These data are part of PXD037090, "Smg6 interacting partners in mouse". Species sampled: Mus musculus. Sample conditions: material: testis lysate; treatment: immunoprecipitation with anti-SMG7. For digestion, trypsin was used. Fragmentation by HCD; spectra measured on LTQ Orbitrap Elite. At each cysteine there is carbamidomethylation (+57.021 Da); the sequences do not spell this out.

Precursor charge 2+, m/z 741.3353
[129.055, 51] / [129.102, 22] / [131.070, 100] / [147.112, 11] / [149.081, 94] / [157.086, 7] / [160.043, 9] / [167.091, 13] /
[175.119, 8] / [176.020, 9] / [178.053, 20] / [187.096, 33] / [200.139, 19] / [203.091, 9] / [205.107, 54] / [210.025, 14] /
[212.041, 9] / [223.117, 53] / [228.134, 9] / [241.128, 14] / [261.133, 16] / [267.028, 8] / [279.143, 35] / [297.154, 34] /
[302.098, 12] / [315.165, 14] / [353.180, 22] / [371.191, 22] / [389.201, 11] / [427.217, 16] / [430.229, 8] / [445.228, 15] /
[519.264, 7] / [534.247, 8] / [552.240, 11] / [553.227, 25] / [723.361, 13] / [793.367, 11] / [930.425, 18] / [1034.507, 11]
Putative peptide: DADLHHAACNMVK
Confidence: 0.90
Calculated mass: 1480.6551 Da | Error: +0.6 ppm | Explained intensity: 14% | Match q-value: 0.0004 | Order not fixed by the main ion series: D1-D3, A7-N10, M11-V12
Assignments:
[129.055, 51] unassigned / [129.102, 22] y1-H2O / [131.070, 100] unassigned / [147.112, 11] y1 / [149.081, 94] unassigned / [157.086, 7] unassigned / [160.043, 9] unassigned / [167.091, 13] unassigned /
[175.119, 8] unassigned / [176.020, 9] unassigned / [178.053, 20] unassigned / [187.096, 33] unassigned / [200.139, 19] unassigned / [203.091, 9] unassigned / [205.107, 54] unassigned / [210.025, 14] unassigned /
[212.041, 9] unassigned / [223.117, 53] unassigned / [228.134, 9] unassigned / [241.128, 14] unassigned / [261.133, 16] unassigned / [267.028, 8] unassigned / [279.143, 35] unassigned / [297.154, 34] unassigned /
[302.098, 12] b3 / [315.165, 14] unassigned / [353.180, 22] unassigned / [371.191, 22] unassigned / [389.201, 11] unassigned / [427.217, 16] unassigned / [430.229, 8] unassigned / [445.228, 15] unassigned /
[519.264, 7] unassigned / [534.247, 8] y9 2+ / [552.240, 11] b5 / [553.227, 25] b10 2+ / [723.361, 13] unassigned / [793.367, 11] y7 / [930.425, 18] y8 / [1034.507, 11] unassigned